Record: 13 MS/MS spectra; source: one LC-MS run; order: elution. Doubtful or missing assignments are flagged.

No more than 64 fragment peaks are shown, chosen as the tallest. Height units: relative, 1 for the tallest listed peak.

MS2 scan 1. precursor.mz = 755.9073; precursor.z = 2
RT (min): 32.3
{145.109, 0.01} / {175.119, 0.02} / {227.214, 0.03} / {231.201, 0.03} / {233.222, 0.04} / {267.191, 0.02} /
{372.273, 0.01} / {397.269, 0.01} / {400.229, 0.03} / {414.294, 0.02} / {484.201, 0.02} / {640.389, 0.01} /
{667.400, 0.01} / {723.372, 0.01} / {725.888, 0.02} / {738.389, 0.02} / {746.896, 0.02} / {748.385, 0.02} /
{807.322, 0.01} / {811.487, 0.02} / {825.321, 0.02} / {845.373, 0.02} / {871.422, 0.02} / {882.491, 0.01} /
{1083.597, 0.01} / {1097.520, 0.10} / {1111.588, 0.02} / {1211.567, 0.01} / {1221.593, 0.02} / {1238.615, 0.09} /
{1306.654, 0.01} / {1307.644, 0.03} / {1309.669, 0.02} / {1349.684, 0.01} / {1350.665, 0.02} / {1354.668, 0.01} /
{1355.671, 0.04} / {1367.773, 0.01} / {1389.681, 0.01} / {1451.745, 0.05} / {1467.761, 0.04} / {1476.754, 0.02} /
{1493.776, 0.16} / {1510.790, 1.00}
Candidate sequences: not identified

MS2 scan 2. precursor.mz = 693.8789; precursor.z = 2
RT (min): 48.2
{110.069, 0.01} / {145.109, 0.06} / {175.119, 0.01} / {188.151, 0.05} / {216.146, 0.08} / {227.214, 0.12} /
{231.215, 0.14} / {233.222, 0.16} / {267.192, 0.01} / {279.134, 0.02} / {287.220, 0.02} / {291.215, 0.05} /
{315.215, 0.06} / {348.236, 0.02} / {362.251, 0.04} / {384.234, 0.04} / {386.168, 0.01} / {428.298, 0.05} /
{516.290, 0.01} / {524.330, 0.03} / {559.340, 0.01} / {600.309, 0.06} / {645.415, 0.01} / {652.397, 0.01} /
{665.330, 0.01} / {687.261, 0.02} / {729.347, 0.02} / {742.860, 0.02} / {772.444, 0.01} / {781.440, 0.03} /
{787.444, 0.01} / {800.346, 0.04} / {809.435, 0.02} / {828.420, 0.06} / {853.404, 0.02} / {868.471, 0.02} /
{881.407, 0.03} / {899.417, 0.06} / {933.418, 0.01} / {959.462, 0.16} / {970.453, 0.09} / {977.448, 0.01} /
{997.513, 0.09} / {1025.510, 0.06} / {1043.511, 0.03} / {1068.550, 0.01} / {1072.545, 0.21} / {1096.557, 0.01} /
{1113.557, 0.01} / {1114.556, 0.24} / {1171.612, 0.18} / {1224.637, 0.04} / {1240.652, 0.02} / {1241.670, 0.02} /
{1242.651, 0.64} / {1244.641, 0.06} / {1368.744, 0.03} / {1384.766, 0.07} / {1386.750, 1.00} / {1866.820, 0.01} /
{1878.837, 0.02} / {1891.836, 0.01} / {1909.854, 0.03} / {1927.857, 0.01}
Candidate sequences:
- [iTRAQ4plex]-AVLMVESEAK[iTRAQ4plex] with a sodium ion in place of a proton (+21.982 Da) (unlocalised), 90%
Annotated peaks:
291.22	y1
362.25	y2
600.31	y4
729.35	y5
828.42	y6
959.46	y7
1072.55	y8
1171.61	y9
216.15	b1
315.22	b2
428.30	b3
559.34	b4
787.44	b6
1025.51	b8
188.15	a1
287.22	a2
997.51	a8
1386.75	parent
145.11	cleaved tag

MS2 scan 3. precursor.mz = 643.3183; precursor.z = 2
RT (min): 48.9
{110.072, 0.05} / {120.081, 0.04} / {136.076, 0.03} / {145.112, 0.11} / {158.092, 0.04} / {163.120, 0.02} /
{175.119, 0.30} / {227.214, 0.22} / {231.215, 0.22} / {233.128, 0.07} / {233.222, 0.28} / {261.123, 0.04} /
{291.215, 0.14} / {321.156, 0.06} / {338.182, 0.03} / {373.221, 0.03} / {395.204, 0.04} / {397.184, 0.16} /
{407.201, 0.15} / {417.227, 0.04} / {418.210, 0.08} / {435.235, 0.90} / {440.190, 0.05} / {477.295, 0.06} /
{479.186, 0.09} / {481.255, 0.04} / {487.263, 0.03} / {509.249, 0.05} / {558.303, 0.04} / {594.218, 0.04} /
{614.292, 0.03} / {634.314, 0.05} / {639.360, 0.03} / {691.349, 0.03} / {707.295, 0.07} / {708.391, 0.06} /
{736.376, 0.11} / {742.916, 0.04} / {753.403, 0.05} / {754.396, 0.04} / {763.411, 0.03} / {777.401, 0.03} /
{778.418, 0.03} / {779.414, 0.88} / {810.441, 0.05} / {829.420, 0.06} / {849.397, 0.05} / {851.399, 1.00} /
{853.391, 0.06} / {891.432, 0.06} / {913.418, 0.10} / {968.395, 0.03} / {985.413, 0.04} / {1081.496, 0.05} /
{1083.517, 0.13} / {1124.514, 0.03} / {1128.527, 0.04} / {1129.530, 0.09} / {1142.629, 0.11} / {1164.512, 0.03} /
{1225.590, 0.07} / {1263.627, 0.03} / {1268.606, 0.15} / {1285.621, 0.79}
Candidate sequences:
- [iTRAQ4plex]-LDNLNDPYR and a sodium ion in place of a proton (+21.982 Da), position not fixed by the fragments, 90%
Annotated peaks:
175.12	y1
338.18	y2
435.24	y3
891.43	y7
395.20	b2
509.25	b3
736.38	b5
851.40	b6
158.09	y1-NH3
321.16	y2-NH3
417.23	y3-H2O
418.21	y3-NH3
481.26	a3
634.31	parent-H2O++
1285.62	parent
479.19	int D[Cation:Na]NLN
136.08	imm. Y

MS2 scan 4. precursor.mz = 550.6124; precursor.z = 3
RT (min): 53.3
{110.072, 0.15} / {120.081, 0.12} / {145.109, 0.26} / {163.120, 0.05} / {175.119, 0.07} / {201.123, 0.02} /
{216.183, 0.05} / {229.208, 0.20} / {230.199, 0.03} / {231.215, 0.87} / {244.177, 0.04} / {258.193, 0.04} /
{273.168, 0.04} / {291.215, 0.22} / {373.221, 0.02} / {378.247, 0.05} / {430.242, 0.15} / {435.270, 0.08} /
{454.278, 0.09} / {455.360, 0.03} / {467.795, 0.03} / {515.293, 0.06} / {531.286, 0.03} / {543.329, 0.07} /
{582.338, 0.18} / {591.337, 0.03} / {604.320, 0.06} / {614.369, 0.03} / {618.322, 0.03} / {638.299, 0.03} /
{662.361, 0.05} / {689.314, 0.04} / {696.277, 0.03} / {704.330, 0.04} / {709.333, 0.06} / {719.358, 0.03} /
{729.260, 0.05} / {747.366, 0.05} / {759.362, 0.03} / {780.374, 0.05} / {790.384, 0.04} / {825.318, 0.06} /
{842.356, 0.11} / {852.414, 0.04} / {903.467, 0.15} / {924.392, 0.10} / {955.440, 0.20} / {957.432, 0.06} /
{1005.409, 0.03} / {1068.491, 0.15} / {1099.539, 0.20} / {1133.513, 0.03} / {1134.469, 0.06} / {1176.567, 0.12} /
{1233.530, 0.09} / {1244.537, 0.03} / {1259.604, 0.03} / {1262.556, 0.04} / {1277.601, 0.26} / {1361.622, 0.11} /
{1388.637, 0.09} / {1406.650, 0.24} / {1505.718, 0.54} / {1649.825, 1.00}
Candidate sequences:
- [iTRAQ4plex]-VETGSEIADFGSK[iTRAQ4plex], carrying a sodium ion in place of a proton (+21.982 Da) at an undetermined site, 90%
Annotated peaks:
291.22	y1
378.25	y2
435.27	y3
582.34	y4
719.36	y5
790.38	y6
903.47	y7
1176.57	y10
1277.60	y11
1406.65	y12
244.18	b1
373.22	b2
531.29	b4
618.32	b5
747.37	b6
1068.49	b9
1259.60	y11-H2O
1388.64	y12-H2O
216.18	a1
1649.83	parent
120.08	imm. F
145.11	cleaved tag

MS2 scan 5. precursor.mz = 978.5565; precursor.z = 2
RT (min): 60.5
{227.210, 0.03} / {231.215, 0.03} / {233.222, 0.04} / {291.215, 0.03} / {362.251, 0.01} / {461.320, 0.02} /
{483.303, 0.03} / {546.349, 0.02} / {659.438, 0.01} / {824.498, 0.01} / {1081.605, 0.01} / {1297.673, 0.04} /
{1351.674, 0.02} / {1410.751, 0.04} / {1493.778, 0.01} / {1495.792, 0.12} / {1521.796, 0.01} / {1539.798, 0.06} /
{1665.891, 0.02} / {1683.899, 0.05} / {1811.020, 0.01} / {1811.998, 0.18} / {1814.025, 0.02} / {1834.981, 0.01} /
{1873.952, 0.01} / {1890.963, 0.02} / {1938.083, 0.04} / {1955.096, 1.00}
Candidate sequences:
- [iTRAQ4plex]-K[iTRAQ4plex]EISEQELLDVAK[iTRAQ4plex] with a sodium ion in place of a proton (+21.982 Da); the site is not settled, 90%
Annotated peaks:
291.22	y1
362.25	y2
461.32	y3
824.50	y6
1081.61	y8
1297.67	y10
1410.75	y11
1539.80	y12
546.35	b2
659.44	b3
1495.79	b10
1665.89	b12
1521.80	y12-H2O

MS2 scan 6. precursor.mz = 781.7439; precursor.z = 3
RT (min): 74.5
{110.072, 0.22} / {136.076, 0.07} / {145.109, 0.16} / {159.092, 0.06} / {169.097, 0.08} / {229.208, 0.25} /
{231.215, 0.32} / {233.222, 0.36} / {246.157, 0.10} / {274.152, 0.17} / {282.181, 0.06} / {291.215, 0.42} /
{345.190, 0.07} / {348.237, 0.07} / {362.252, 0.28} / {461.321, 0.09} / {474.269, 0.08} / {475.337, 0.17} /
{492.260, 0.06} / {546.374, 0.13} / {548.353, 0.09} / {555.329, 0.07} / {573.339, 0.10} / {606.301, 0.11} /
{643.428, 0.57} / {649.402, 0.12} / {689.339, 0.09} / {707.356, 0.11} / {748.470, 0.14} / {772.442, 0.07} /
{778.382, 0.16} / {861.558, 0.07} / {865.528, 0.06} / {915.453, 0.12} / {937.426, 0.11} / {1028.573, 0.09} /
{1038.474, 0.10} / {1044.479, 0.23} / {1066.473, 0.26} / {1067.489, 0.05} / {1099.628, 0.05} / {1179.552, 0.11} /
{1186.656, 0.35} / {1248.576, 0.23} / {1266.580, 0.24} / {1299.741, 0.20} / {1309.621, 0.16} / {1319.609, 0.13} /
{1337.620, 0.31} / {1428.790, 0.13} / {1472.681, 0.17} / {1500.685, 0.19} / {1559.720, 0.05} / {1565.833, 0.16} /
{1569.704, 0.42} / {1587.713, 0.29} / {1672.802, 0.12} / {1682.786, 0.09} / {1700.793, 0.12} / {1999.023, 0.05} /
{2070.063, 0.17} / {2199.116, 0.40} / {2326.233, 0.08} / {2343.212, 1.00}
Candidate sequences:
- [iTRAQ4plex]-EAFNTAHEISAYSLPALAK[iTRAQ4plex] with a sodium ion in place of a proton (+21.982 Da) (unlocalised), 90%
Annotated peaks:
291.22	y1
362.25	y2
475.34	y3
546.37	y4
643.43	y5
1428.79	y12
1565.83	y13
1999.02	y17
2070.06	y18
274.15	b1
345.19	b2
492.26	b3
606.30	b4
707.36	b5
778.38	b6
915.45	b7
1066.47	b8
1179.55	b9
1266.58	b10
1337.62	b11
1500.69	b12
1587.71	b13
1700.79	b14
689.34	b5-H2O
1248.58	b10-H2O
1319.61	b11-H2O
1569.70	b13-H2O
1682.79	b14-H2O
246.16	a1
1038.47	a8
1309.62	a11
1472.68	a12
1559.72	a13
1672.80	a14
2343.21	parent
169.10	int PA
282.18	int LPA
110.07	imm. H
136.08	imm. Y
145.11	cleaved tag

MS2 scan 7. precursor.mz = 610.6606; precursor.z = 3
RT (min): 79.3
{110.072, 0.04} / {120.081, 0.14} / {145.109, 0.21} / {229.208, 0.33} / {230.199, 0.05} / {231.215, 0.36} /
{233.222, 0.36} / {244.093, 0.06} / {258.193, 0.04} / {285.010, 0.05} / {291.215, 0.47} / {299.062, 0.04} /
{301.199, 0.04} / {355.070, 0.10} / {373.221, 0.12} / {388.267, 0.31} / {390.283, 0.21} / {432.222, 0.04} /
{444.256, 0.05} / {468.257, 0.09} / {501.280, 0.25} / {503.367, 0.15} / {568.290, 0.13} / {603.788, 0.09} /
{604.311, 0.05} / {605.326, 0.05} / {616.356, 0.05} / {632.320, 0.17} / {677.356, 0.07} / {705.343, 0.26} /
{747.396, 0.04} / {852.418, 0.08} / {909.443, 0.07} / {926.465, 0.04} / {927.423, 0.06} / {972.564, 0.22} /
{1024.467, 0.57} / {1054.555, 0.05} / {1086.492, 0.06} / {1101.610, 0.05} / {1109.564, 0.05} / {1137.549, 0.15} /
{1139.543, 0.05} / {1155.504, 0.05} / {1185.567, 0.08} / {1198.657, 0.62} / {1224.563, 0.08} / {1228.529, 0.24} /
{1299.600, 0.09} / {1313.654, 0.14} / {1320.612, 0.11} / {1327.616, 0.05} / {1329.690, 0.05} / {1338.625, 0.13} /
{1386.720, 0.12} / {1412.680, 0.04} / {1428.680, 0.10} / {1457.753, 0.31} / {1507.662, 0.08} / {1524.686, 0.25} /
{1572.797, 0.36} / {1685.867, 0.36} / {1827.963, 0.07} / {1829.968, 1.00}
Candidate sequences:
- [iTRAQ4plex]-IDAGMPESFNVLVK[iTRAQ4plex] + a sodium ion in place of a proton (+21.982 Da) (site open), 90%
Annotated peaks:
291.22	y1
390.28	y2
503.37	y3
1101.61	y8
1198.66	y9
1329.69	y10
1386.72	y11
1457.75	y12
1572.80	y13
258.19	b1
373.22	b2
444.26	b3
501.28	b4
632.32	b5
1228.53	b10
1327.62	b11
230.20	a1
1829.97	parent
244.09	int DAG
120.08	imm. F
145.11	cleaved tag

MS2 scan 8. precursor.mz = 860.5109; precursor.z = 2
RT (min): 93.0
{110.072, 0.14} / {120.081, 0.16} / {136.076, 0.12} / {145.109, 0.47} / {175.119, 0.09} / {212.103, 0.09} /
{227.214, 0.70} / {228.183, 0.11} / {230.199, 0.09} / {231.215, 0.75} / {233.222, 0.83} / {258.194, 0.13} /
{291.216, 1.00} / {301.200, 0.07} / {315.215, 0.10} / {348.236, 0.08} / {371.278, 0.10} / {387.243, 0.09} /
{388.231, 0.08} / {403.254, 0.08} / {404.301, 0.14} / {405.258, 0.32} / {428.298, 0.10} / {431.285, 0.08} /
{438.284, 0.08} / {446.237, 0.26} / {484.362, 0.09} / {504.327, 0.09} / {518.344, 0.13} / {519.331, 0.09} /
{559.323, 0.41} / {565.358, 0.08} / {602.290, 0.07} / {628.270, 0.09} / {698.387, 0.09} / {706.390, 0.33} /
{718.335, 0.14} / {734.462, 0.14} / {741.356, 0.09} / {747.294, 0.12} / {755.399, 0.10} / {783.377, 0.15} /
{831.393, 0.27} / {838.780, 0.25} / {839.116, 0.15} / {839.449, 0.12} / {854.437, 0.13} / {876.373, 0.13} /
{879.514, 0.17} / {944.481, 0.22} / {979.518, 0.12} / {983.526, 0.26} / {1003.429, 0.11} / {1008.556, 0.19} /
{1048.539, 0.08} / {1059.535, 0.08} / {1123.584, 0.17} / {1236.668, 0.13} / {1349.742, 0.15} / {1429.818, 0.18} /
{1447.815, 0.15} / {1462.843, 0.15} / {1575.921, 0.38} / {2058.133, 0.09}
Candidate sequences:
- [iTRAQ4plex]-ILLLDEPLGALDK[iTRAQ4plex] with a sodium ion in place of a proton (+21.982 Da) (unlocalised), 90%
Annotated peaks:
291.22	y1
519.33	y3
1008.56	y8
1123.58	y9
1236.67	y10
1349.74	y11
1462.84	y12
258.19	b1
371.28	b2
484.36	b3
1429.82	b12
388.23	y2-H2O
230.20	a1
145.11	cleaved tag

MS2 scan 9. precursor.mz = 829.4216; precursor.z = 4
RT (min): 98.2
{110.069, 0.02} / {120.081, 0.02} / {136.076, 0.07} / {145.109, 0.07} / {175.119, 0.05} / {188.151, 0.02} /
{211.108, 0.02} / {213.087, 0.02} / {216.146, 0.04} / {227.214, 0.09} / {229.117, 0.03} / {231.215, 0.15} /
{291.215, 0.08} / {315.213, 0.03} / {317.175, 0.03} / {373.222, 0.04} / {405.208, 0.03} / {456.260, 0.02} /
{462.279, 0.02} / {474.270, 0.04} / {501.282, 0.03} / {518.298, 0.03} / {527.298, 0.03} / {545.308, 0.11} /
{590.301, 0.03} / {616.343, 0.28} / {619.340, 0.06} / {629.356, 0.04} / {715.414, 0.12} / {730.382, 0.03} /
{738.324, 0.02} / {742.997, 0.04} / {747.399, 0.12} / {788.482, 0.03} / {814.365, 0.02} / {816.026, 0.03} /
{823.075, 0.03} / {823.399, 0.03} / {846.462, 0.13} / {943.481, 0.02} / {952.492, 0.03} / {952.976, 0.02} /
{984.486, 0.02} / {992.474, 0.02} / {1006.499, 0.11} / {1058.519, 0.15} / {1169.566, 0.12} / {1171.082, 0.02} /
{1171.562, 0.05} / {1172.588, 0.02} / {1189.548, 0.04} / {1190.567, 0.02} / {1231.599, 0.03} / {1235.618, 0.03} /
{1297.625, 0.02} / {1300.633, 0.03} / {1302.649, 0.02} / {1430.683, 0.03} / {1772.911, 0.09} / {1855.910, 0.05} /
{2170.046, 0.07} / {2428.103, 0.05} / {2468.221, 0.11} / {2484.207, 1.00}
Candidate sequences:
- [iTRAQ4plex]-IDTAAVPDSEEK[iTRAQ4plex]LDMLQYC[Carbamidomethyl]VQTLTER picked at isotope +1, 99%
Annotated peaks:
175.12	y1
405.21	y3
518.30	y4
619.34	y5
747.40	y6
846.46	y7
1006.50	y8
1169.57	y9
1297.63	y10
373.22	b2
474.27	b3
545.31	b4
616.34	b5
715.41	b6
1772.91	b14
952.49	b15++
2468.22	b19
730.38	y6-NH3
2484.21	y19-H2O
456.26	b3-H2O
527.30	b4-H2O
943.48	b15-H2O++
213.09	int PD
229.12	int LD
136.08	imm. Y
145.11	cleaved tag

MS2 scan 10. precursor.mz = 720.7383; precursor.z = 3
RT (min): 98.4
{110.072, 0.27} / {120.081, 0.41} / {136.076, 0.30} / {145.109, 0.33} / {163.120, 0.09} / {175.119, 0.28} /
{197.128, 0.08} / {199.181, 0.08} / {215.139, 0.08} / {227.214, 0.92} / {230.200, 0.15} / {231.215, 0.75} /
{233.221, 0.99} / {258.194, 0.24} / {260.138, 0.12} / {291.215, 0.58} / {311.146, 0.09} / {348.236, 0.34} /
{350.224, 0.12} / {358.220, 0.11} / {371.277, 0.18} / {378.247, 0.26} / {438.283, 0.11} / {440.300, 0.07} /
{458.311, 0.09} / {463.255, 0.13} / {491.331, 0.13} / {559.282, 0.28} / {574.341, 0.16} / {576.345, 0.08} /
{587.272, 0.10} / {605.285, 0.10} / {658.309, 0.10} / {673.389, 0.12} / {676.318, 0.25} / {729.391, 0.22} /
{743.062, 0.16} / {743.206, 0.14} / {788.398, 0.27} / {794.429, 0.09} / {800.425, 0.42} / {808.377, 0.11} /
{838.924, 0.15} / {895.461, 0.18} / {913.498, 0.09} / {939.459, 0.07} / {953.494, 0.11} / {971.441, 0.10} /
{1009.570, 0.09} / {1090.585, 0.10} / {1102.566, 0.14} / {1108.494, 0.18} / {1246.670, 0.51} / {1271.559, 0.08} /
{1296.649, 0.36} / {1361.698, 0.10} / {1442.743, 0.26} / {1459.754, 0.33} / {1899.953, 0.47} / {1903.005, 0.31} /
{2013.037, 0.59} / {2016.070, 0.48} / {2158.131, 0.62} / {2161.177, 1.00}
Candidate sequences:
- [iTRAQ4plex]-LIITDVDGVAYETLISK[iTRAQ4plex] with a sodium ion in place of a proton (+21.982 Da) (unlocalised), 90%
Annotated peaks:
291.22	y1
378.25	y2
491.33	y3
1090.59	y8
1246.67	y10
1361.70	y11
788.40	y13++
838.92	y14++
895.46	y15++
1903.01	y16
258.19	b1
371.28	b2
1442.74	y12-H2O
230.20	a1
136.08	imm. Y
145.11	cleaved tag

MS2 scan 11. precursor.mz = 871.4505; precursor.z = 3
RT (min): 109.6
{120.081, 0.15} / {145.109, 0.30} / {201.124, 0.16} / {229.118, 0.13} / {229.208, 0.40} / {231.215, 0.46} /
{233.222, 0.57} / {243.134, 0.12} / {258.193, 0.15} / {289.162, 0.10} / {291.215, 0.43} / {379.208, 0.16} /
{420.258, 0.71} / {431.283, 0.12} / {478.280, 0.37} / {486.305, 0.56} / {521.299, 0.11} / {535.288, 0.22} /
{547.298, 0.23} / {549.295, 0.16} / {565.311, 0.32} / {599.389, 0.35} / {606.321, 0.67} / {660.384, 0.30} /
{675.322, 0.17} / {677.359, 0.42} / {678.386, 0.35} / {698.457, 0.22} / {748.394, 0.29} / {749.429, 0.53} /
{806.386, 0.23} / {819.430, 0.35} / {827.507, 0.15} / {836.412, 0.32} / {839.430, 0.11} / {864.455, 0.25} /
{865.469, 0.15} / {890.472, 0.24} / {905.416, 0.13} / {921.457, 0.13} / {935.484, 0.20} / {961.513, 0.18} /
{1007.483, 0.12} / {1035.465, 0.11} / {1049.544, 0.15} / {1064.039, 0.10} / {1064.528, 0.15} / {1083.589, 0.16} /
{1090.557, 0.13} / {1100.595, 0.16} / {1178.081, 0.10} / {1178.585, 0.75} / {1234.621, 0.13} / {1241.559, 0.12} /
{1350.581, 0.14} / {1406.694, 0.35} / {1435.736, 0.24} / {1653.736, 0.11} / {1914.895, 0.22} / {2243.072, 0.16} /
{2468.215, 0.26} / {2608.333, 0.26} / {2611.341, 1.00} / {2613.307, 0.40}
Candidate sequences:
- [iTRAQ4plex]-LIDLVEESGIAEIEVTEGEEK[iTRAQ4plex] with a sodium ion in place of a proton (+21.982 Da); the site is not settled, 90%
Annotated peaks:
291.22	y1
420.26	y2
549.30	y3
606.32	y4
836.41	y6
935.48	y7
1064.53	y8
1914.90	y16
1007.48	y17++
1178.08	y20++
258.19	b1
486.31	b3
599.39	b4
698.46	b5
827.51	b6
1100.60	b9
1435.74	b12
145.11	cleaved tag

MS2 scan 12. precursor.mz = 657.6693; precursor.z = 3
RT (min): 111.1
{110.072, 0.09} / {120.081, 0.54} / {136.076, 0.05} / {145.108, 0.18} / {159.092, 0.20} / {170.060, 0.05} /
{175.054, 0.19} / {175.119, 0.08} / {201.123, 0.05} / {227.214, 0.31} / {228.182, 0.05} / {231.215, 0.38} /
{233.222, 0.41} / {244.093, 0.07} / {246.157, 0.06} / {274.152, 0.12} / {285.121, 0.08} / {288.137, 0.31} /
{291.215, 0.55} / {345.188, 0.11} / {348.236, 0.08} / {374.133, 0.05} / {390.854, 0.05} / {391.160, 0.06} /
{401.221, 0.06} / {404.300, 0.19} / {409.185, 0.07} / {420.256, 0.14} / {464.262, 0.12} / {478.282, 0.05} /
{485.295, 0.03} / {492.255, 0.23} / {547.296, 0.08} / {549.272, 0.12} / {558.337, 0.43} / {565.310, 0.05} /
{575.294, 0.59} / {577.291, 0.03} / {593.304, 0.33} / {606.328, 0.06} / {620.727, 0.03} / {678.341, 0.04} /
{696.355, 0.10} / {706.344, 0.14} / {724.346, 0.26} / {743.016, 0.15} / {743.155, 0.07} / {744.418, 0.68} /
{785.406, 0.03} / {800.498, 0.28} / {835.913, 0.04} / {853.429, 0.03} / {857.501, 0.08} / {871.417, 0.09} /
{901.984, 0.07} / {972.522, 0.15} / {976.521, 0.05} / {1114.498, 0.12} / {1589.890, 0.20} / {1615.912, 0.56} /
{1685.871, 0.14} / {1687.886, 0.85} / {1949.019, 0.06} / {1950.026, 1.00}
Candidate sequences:
- [iTRAQ4plex]-EAFTMFQDLWN[Ammonia-loss]GIK[iTRAQ4plex], 75%
Annotated peaks:
291.22	y1
404.30	y2
558.34	y4
744.42	y5
857.50	y6
972.52	y7
274.15	b1
345.19	b2
492.26	b3
593.30	b4
724.35	b5
871.42	b6
1114.50	b8
575.29	b4-H2O
706.34	b5-H2O
246.16	a1
464.26	a3
565.31	a4
696.36	a5
244.09	int QD
391.16	int FQD
120.08	imm. F
159.09	imm. W
145.11	cleaved tag

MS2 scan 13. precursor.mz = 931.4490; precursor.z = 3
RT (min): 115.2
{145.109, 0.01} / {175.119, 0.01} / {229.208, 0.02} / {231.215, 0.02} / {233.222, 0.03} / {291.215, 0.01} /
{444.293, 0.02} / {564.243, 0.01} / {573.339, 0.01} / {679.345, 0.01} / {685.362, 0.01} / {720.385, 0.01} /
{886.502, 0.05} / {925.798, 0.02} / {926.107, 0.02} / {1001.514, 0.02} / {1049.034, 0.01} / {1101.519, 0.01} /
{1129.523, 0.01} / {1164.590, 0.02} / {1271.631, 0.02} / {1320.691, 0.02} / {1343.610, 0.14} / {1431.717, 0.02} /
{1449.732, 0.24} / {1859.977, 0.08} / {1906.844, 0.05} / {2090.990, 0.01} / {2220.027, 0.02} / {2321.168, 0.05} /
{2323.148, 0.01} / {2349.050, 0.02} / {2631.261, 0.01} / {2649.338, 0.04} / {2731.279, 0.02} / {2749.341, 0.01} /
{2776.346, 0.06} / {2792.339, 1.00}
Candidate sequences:
- [iTRAQ4plex]-LYEEIGEEVDERYDAIEEVLGR plus a sodium ion in place of a proton (+21.982 Da), site not determined, 90%
Annotated peaks:
175.12	y1
444.29	y4
573.34	y5
886.50	y8
1164.59	y10
1320.69	y11
1449.73	y12
679.35	b4
1129.52	b8
1343.61	b10
1906.84	b14
2220.03	b17
2349.05	b18
1431.72	y12-H2O
1101.52	a8
2792.34	parent
564.24	int DERY
145.11	cleaved tag

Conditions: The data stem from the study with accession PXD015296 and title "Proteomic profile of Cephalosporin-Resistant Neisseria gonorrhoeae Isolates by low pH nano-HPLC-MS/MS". The analysed material came from Neisseria gonorrhoeae. Experimental condition: material: cells; medium: GC agar; time: 20 h growth; extract: whole-cell lysate, tryptic peptides; itraq channels: reference strain ATCC 49226 (114) and three cephalosporin-resistant clinical isolates (115, 116, 117). Cleavage enzyme: trypsin. The instrument was Q Exactive.